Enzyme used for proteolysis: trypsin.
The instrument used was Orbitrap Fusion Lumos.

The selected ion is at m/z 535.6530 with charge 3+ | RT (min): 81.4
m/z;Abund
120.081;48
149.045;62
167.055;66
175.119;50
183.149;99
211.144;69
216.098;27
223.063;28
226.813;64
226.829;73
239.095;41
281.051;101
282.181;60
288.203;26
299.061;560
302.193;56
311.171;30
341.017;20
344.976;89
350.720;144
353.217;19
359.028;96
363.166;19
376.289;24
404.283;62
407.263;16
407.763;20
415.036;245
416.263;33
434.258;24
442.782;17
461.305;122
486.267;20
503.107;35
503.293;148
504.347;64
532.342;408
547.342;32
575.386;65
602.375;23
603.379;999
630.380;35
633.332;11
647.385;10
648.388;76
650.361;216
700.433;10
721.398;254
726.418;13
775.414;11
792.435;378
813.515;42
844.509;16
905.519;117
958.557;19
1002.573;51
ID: [TMTpro]-VGAAPLAAFSQIR
How sure: 99%
Also possible: none found
Elemental formula: C67[13C]7H122N18[15N]2O19; Share of listed intensity explained: 63%; Bonds covered: 12 of 12; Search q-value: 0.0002; Precursor neutral mass: 1603.937 Da; Order not shown by the fragments: none
Identified fragments: 175.119 -> y1, 288.203 -> y2, 416.263 -> y3, 503.293 -> y4, 650.361 -> y5, 721.398 -> y6, 792.435 -> y7, 905.519 -> y8, 1002.573 -> y9, 404.283 -> b1, 461.305 -> b2, 532.342 -> b3, 603.379 -> b4, 700.433 -> b5, 813.515 -> b6, 486.267 -> y4-NH3, 633.332 -> y5-NH3, 775.414 -> y7-NH3, 376.289 -> a1, 504.347 -> a3, 575.386 -> a4, 183.149 -> PL-CO internal, 211.144 -> PL internal, 216.098 -> SQ internal, 282.181 -> APL internal, 353.217 -> AAPL internal, 363.166 -> FSQ internal, 120.081 -> imm. F